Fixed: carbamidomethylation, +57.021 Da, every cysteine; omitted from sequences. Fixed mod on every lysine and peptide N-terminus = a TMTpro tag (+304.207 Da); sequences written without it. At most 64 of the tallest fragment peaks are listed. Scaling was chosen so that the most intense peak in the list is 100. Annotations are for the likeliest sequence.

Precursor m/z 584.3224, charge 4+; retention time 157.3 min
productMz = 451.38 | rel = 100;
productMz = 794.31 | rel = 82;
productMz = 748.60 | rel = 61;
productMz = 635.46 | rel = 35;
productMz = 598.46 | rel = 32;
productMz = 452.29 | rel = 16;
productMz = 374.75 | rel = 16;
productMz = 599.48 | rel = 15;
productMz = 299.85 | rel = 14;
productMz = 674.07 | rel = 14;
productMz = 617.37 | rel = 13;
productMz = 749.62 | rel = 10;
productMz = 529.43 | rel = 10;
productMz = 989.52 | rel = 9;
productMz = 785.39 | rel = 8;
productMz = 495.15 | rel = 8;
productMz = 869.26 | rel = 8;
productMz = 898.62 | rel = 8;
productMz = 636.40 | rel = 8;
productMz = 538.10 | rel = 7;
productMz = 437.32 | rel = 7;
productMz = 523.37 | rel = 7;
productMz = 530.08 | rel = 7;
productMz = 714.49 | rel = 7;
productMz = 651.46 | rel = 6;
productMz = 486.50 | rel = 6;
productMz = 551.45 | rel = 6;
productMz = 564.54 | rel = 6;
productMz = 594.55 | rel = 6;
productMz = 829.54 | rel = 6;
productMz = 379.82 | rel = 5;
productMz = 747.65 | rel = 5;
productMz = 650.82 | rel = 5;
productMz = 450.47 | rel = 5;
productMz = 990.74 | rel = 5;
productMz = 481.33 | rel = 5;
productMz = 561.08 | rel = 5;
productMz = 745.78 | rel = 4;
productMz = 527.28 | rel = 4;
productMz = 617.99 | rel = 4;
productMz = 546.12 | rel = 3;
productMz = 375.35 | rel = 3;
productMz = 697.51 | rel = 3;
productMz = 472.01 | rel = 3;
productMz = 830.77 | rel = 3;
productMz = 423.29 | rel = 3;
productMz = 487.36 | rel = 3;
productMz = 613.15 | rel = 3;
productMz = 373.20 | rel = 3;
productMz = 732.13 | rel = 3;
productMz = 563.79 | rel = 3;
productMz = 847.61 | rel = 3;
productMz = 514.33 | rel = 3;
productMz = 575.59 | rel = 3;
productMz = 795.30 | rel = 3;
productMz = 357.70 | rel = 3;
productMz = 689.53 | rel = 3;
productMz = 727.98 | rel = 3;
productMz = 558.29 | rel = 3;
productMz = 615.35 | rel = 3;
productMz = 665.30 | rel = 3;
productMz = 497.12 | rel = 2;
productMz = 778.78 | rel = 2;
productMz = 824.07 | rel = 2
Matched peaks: 451.38: y1 +K; 598.46: y2 +F; 299.85: y2²⁺; 495.15: y5²⁺ +DDC; 794.31: y10²⁺; 635.46: b3 +TTQ; 748.60: b4 +I; 674.07: b9²⁺; 869.26: b12²⁺ +DDC; 617.37: b8²⁺ or b3-H2O; 785.39: y10-H2O²⁺ or y10-NH3²⁺; 452.29: y1 13C; 599.48: y2 13C; 636.40: b3 13C; 749.62: b4 13C
Suggested sequence: TTQIPQFLLDDCFK (prob. 0.99)
Formula: C94[13C]14H170N20[15N]4O30S
Theoretical neutral mass: 2333.2587 Da
Matched intensity: 65%
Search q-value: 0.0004
Source protein: 3'-5' RNA helicase YTHDC2 (YTHDC2, Q9H6S0)
Residues: 223-236
Organism: Homo sapiens
Neutral mass: 2333.260 Da

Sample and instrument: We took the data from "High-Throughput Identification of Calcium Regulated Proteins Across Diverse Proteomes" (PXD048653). Taxon: Homo sapiens. For digestion, trypsin was used. These are CID spectra acquired on Orbitrap Eclipse. Fragment masses are of low resolution, good to about 0.5 m/z.